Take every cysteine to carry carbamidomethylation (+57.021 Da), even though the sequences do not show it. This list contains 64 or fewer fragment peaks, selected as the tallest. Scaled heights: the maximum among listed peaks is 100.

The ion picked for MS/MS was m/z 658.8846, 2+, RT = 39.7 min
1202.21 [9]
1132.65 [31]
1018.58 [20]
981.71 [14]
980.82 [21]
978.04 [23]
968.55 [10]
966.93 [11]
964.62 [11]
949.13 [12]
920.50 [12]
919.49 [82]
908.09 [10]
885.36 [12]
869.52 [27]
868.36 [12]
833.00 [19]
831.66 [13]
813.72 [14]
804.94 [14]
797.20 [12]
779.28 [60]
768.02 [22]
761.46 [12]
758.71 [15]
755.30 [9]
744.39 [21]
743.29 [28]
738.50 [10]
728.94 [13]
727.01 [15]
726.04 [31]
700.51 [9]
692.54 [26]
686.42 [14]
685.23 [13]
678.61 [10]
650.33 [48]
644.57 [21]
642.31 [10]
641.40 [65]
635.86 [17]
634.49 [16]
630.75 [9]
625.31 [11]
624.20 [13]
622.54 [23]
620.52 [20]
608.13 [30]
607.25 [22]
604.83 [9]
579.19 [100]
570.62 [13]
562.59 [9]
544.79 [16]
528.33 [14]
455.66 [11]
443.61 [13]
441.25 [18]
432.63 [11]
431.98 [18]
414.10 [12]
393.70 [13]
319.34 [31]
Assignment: LANVNLIFIGDK
Chance of being right: 0.99
PTMs: none; Formula: C61H101N15O17; Matched intensity: 29%; Backbone bonds with an ion: 7 of 11; Protein match: Extracellular transglycosylase (lp_0302, F9UTQ7); Location: 57-68; Species: Lactiplantibacillus plantarum; Measured neutral mass: 1315.755 Da
Ion assignments:
ion	m/z
y3	319.34
y5	579.19
parent-H2O²⁺	650.33
y6	692.54
b7	738.50
b8	885.36
y8	919.49
y8 isotope	920.50
y9	1018.58
y10	1132.65

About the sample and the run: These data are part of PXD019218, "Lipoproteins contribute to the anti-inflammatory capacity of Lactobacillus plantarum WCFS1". Source species: Lactiplantibacillus plantarum WCFS1. Protein cleavage by trypsin. Fragmentation by CID; spectra measured on LTQ Orbitrap. Fragment tolerance: 0.5 m/z.